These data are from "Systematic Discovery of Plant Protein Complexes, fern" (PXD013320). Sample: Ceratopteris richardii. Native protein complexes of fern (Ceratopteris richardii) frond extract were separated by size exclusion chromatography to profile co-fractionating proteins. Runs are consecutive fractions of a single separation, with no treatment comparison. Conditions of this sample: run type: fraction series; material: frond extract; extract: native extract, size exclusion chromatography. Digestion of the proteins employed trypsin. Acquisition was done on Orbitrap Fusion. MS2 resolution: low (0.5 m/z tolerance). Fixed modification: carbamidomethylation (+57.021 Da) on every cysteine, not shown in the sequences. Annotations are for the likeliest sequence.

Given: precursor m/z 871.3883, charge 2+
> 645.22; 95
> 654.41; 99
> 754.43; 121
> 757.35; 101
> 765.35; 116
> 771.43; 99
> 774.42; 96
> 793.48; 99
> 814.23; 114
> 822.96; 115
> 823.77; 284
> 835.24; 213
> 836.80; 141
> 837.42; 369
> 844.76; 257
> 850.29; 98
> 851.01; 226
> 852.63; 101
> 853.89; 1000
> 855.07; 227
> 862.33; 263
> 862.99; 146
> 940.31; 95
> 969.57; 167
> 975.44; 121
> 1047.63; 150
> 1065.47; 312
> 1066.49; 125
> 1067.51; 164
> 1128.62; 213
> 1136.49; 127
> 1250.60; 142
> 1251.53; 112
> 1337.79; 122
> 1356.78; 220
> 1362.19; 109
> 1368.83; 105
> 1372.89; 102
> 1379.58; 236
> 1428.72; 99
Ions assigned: 837.42 y7+, 1065.47 y9+, 1136.49 y10+, 1250.60 y11+, 1379.58 y12+, 975.44 b9-NH3+, 862.33 prec-H2O++, 1066.49 y9+ isotope, 1251.53 y11+ isotope
Matches:
1. TNFENADLSDTLMDR (90%)
PTMs: none | Intensity explained: 25% | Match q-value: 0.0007 | Protein: Thylakoid lumenal protein TL20.3, chloroplastic (KP509_20G040100, A0A8T2SHX8) | Protein positions: 173-187 | Protein's organism: Ceratopteris richardii | Observed mass: 1740.762 Da